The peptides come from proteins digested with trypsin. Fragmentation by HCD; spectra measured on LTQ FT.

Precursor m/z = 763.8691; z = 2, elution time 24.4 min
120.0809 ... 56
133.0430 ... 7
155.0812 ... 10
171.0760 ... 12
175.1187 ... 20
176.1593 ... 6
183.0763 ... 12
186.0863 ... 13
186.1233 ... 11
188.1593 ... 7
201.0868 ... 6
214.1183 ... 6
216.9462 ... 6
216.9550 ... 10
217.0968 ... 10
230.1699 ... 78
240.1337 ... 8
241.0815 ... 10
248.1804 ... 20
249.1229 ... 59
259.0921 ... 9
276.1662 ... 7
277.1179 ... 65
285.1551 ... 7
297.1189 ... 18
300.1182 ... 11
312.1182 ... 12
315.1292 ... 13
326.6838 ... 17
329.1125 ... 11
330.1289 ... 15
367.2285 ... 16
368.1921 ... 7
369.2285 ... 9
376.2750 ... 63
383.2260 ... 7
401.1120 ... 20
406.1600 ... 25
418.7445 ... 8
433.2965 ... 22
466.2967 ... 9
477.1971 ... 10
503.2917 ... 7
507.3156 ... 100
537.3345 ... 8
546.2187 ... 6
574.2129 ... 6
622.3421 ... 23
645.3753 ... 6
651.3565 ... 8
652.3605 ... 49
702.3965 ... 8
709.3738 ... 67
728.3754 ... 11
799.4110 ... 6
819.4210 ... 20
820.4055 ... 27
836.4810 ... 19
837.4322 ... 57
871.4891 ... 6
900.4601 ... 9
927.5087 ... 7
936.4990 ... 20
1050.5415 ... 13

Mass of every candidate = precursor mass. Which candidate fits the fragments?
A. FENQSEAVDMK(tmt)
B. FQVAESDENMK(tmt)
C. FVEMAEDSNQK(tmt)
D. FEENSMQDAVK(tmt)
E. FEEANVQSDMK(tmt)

Select E (FEEANVQSDMK(tmt)).

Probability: 99%
Ion assignments: {"Imm-F": 120.0809, "internal EA-H2O": 183.0763, "internal AN": 186.0863, "internal NV-CO": 186.1233, "internal EA": 201.0868, "internal NV": 214.1183, "tag ion": 230.1699, "internal EE-H2O": 241.0815, "a2": 249.1229, "internal EE": 259.0921, "b2": 277.1179, "internal ANV": 285.1551, "internal EAN-H2O": 297.1189, "internal EEA-H2O": 312.1182, "internal EAN": 315.1292, "internal EEA": 330.1289, "y1": 376.2750, "b3": 406.1600, "b4": 477.1971, "y2": 507.3156, "b5-NH3": 574.2129, "y3": 622.3421, "y4": 709.3738, "y5-H2O": 819.4210, "y5-NH3": 820.4055, "y5": 837.4322, "y6": 936.4990, "y7": 1050.5415}